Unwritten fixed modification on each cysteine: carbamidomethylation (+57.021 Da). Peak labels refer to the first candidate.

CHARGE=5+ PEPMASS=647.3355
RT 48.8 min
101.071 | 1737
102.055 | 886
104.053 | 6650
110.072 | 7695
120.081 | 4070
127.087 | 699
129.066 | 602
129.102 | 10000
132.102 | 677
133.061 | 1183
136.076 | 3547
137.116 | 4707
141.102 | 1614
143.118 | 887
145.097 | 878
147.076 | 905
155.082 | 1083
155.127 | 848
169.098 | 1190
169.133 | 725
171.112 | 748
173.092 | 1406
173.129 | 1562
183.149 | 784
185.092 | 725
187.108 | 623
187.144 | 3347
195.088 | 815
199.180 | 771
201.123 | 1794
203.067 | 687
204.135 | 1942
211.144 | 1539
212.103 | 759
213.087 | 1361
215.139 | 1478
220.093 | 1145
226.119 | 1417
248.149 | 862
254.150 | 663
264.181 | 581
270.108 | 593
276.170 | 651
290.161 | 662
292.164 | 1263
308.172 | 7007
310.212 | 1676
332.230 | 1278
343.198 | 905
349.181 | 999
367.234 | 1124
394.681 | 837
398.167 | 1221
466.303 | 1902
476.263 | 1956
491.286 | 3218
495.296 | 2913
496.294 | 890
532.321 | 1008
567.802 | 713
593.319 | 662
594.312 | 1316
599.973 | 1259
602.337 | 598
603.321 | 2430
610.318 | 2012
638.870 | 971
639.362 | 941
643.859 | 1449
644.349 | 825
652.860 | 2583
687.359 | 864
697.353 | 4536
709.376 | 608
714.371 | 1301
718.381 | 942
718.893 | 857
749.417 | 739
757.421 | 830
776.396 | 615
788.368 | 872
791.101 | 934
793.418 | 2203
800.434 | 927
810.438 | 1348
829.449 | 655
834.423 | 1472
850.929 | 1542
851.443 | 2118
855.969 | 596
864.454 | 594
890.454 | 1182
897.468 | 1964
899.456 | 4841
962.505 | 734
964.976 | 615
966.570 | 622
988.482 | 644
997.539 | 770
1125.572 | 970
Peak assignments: 101.071 is imm. Q; 104.053 is imm. M; 110.072 is imm. H; 120.081 is imm. F; 129.102 is y1-18; 136.076 is imm. Y; 141.102 is internal-PA-28; 143.118 is a2; 145.097 is internal-AT-28; 155.082 is internal-AT-18; 169.098 is internal-PA; 171.112 is b2; 173.092 is internal-AT; 173.129 is internal-IS-28; 185.092 is internal-PD-28; 187.108 is y2-17; 195.088 is internal-GH; 201.123 is internal-IS; 203.067 is internal-SD; 204.135 is y2; 212.103 is internal-PN; 213.087 is internal-PD; 248.149 is y4^2; 270.108 is internal-PDG; 276.170 is internal-FK; 290.161 is b3-18; 292.164 is internal-YK; 308.172 is b3; 332.230 is y3; 343.198 is internal-ATAV; 349.181 is y6^2; 398.167 is internal-PDGQ; 476.263 is b5; 495.296 is y4; 567.802 is b11^2; 594.312 is b12-18^2; 599.973 is y16^3; 603.321 is b12^2; 610.318 is y5; 643.859 is b13-18^2; 644.349 is b13-17^2; 652.860 is b13^2; 687.359 is b7; 697.353 is y6; 709.376 is b14-18^2; 718.381 is b14^2; 793.418 is y14^2; 810.438 is y7; 834.423 is b8; 850.929 is y15^2; 890.454 is y16-18^2; 897.468 is y8; 899.456 is y16^2; 964.976 is y17^2; 1125.572 is y10
Possible identities: {"IGHPAPNFKATAVMPDGQFKDISLSDYKGK": 0.99}
Modified residues: none
Molecular formula: C146H226N38O43S
Calculated monoisotopic mass: 3231.6387 Da
Error: +0.8 ppm
Intensity explained: 68%
Source protein: Peroxiredoxin-1 (PRDX1, Q06830)
Position in protein: 8-37
Taxon: Homo sapiens
Neutral mass: 3231.641 Da

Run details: Organism(s): Homo sapiens. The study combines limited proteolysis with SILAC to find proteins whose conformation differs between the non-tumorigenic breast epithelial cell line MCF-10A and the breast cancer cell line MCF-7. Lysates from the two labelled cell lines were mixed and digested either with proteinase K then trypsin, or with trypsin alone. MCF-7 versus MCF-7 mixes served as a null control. The sample: material: cell lysate; method: SILAC, Q Exactive; silac pair: MCF-10A vs MCF-7. Proteolysis: trypsin. Peptides were fragmented with HCD.